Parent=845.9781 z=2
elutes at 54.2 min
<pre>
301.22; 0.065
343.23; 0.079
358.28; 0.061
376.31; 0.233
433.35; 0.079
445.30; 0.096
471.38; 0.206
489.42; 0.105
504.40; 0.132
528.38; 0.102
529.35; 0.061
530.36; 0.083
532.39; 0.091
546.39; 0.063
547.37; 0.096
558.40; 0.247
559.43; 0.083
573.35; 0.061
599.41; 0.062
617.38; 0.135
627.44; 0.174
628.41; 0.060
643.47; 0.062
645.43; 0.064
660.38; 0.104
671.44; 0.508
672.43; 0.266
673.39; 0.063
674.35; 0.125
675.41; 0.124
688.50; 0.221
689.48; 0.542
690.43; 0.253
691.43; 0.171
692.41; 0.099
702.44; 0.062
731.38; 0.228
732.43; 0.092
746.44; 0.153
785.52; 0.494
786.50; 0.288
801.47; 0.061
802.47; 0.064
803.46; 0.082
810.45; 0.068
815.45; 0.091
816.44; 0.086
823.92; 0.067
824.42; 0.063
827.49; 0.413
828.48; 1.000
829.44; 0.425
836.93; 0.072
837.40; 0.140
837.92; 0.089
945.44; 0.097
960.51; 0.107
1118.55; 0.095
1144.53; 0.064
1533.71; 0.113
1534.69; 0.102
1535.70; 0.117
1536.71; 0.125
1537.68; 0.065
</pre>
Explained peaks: 376.31 = y1 +K(+229.16); 433.35 = y2 +G; 547.37 = y3 +N; 746.44 = y5 +AQ; 960.51 = y7 +LT; 1118.55 = y9 +SA; 301.22 = b1 +(+229.16)-A; 573.35 = b4 +NGT; 660.38 = b5 +S; 731.38 = b6 +A; 945.44 = b8 +LT; 1144.53 = b10 +AQ; 358.28 = y1-H2O; 530.36 = y3-NH3; 643.47 = b5-NH3; 827.49 = b7-NH3; 836.93 = parent-H2O(2+); 732.43 = b6 M+1
First choice: (+229.16)-ANGTSALTAQNGK(+229.16)
P(correct): 99%
Modified residues: a TMT 6/10/11-plex tag on the N-terminus and a TMT 6/10/11-plex tag on K13
Elemental formula: C65[13C]8H125N19[15N]2O24
Calculated mass: 1689.9415 Da
Intensity explained: 22%
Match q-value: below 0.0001
Precursor neutral mass: 1689.942 Da
Residues the ladder does not order: N2-T4, L7-T8, A9-Q10

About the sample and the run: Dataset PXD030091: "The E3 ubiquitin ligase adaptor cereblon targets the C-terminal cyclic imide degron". The study's record names Homo sapiens and Bos taurus. Sample conditions: strain: HEK293T; material: cells. Digest: trypsin. For these measurements the instrument was Orbitrap Fusion Lumos and fragmentation was done by CID. Fragment tolerance: 0.5 m/z.